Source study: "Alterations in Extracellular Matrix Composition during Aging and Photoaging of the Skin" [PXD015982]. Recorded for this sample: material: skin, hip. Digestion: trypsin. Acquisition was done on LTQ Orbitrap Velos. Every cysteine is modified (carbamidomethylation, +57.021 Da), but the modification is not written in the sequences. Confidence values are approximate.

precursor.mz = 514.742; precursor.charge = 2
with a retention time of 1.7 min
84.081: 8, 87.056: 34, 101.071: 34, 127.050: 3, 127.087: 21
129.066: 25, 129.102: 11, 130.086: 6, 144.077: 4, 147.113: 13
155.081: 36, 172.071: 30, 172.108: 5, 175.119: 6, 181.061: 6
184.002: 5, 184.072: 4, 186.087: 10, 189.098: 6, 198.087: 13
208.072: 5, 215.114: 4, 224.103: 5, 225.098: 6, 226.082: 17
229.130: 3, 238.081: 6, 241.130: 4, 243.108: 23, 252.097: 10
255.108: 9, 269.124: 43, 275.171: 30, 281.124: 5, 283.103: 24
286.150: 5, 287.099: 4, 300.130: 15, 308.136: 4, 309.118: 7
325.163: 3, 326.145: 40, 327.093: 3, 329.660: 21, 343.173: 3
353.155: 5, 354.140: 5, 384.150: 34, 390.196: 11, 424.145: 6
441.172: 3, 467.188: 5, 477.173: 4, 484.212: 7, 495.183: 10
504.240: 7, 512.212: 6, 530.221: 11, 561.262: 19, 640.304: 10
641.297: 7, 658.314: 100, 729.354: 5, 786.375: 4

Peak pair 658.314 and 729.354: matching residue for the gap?
The spacing of 71.040 matches alanine (A), whose residue mass is 71.037.

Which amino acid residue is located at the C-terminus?
Residue: lysine (K).

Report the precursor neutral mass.
The expression (m/z − 1.00728) × 2 evaluates to 1027.469 Da.

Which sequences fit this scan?
GANGAPGNDGAK
Estimated confidence: secure, 99%

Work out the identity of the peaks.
{"147.113": "y1", "275.171": "y3", "390.196": "y4", "504.240": "y5", "561.262": "y6", "658.314": "y7", "329.660": "y7^2", "729.354": "y8", "786.375": "y9", "129.066": "b2", "243.108": "b3", "300.130": "b4", "129.102": "y1-18", "130.086": "y1-17", "640.304": "y7-18", "225.098": "b3-18", "226.082": "b3-17", "283.103": "b4-17", "353.155": "b5-18", "354.140": "b5-17", "101.071": "a2", "215.114": "a3", "127.087": "internal-PG-28", "144.077": "internal-NG-28", "155.081": "internal-PG", "172.071": "internal-NG", "186.087": "internal-AN", "269.124": "internal-PGN", "287.099": "internal-GND", "384.150": "internal-PGND", "441.172": "internal-PGNDG", "512.212": "internal-PGNDGA", "84.081": "immonium K-17", "87.056": "immonium N"}

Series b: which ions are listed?
b2, b3 and b4.

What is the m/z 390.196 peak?
The ion observed at m/z 390.196 is y4. It represents the last 4 residues (DGAK), charge 1+.

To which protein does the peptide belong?
Collagen alpha-1(I) chain (COL1A1, P02452), residues 698 to 709.